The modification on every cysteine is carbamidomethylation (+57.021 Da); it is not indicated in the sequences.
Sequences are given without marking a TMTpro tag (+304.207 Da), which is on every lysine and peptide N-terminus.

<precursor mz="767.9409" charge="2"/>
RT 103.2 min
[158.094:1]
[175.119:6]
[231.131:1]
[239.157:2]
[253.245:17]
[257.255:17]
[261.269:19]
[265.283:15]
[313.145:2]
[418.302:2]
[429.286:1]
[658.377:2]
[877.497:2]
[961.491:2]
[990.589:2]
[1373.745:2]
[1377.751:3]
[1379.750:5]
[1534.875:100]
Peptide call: LGVSSELQIER
Confidence: 90%
Modifications: only the fixed ones | Elemental formula: C60[13C]7H116N16[15N]2O22 | Theoretical neutral mass: 1533.8687 Da | Precursor mass error: -1.0 ppm | Share of listed intensity explained: 58% | Cleavages seen: 5 of 10 | From protein: peptidylprolyl isomerase (Fkbp9, G3HMQ0) | Residues: 30-40
Annotated peaks: parent (1534.875) | y1 (175.119) | y5 (658.377) | b6 (877.497) | b1 (418.302) | y8 (961.491) | b7 (990.589) | y1-NH3 (158.094)

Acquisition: Species sampled: Cricetulus griseus. Recorded for this sample: run type: fraction series; strain: CHO-K1 GS; material: cells; extract: tryptic peptides, high pH reversed-phase fraction; fraction: fraction 2. The peptides result from digestion with trypsin. The mass spectrometer was timsTOF Pro.